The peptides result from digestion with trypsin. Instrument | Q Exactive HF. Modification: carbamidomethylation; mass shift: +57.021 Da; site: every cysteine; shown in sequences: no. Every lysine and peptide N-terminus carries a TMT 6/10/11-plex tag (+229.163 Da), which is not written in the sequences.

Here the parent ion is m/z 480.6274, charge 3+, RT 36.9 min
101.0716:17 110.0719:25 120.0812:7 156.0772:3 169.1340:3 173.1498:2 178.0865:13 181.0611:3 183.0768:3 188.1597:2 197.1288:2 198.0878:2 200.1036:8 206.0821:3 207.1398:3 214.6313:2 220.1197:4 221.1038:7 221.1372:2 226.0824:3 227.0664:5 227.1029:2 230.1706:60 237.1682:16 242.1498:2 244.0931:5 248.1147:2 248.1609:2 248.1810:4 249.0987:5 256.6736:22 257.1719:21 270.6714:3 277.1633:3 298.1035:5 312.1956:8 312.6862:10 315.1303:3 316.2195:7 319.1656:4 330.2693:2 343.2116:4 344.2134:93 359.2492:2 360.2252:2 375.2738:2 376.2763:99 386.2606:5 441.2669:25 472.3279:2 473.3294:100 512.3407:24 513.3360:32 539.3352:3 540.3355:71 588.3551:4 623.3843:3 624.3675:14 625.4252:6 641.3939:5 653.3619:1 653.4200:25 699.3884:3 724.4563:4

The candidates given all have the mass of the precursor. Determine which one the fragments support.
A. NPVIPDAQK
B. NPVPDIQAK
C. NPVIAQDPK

(C)
Matches among the b and y ions: 5 for A, 4 for B and 9 for C.

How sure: 99%
Fragment annotation: 101.0716 is imm Q; 169.1340 is int PV-CO; 197.1288 is int PV; 200.1036 is int AQ; 230.1706 is tag ion; 237.1682 is y2^2; 244.0931 is int QD; 315.1303 is int AQD; 316.2195 is a1; 344.2134 is b1; 359.2492 is y1-NH3; 376.2763 is y1; 441.2669 is b2; 473.3294 is y2; 512.3407 is a3; 540.3355 is b3; 588.3551 is y3; 625.4252 is a4; 653.4200 is b4; 699.3884 is y4-NH3; 724.4563 is b5